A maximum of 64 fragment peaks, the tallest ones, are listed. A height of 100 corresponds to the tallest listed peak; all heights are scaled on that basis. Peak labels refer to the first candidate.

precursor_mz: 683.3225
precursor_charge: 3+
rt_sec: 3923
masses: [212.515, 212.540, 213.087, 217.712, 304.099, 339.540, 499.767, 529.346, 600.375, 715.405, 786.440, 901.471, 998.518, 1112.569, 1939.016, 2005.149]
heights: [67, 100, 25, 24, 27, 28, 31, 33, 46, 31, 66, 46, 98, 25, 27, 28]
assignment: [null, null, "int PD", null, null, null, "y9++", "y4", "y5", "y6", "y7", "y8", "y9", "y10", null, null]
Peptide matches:
  GTVC(+57.02)AANDFNPDADAK(+42.01)ALR (confidence 90%)
Mods: carbamidomethylation on C4 and acetylation on K16 | Formula: C85H134N26O31S | Calculated monoisotopic mass: 2046.9429 Da | Mass error: +1.3 ppm | Share of listed intensity explained: 57% | Cleavages seen: 7 of 18 | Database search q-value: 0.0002

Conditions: The sample was sourced from Mus musculus. The study follows how protein lysine acetylation changes during differentiation of mouse 3T3-L1 preadipocytes into mature adipocytes. Cells were sampled at the start of differentiation (day 0), an intermediate stage (day 5) and a terminal stage (day 10) in triplicate, and acetylated peptides were enriched and quantified label-free. Sample conditions: strain: 3T3-L1; material: differentiating adipocyte cells; extract: acetyl-lysine peptide immunoaffinity enrichment. Protease for the digest: trypsin. Which instrument? Q Exactive HF.